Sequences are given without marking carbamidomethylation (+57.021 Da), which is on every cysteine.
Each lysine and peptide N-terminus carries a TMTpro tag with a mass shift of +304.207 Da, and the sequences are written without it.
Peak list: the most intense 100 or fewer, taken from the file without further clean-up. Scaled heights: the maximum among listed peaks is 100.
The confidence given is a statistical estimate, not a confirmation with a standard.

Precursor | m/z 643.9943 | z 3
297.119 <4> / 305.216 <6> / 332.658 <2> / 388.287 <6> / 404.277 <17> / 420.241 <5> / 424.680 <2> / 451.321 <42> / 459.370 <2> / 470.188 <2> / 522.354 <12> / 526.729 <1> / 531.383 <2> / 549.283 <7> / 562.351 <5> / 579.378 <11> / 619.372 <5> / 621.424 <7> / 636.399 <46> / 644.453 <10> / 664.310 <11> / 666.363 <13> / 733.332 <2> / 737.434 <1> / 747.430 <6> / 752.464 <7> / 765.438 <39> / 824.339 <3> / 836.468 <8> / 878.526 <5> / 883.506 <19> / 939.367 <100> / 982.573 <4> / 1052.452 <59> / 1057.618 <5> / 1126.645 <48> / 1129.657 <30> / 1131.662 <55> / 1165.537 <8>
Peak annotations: intact tag 305.216 | b1 420.241 | y1 451.321 | b2 549.283 | y2-NH3 562.351 | y2 579.378 | y3-NH3 619.372 | y3 636.399 | b3 664.310 | y4-H2O 747.430 | y4 765.438 | b4 824.339 | y5 878.526 | b5 939.367 | b6 1052.452 | b7 1165.537
Best candidate: DEDCDLLEGQK, 0.99
Chemical formula: C68[13C]14H134N16[15N]4O30S
Theoretical neutral mass: 1928.9647 Da
Precursor mass error: -1.9 ppm
Backbone bonds with an ion: 10 of 10
Protein match: Protein odr-4 homolog (ODR4, Q5SWX8)
Position in protein: 228-238
Neutral mass: 1928.961 Da
Order not shown by the fragments: none

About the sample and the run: Taxon: Homo sapiens. Proteolysis was carried out with trypsin. The mass spectrometer used for acquisition was Q Exactive.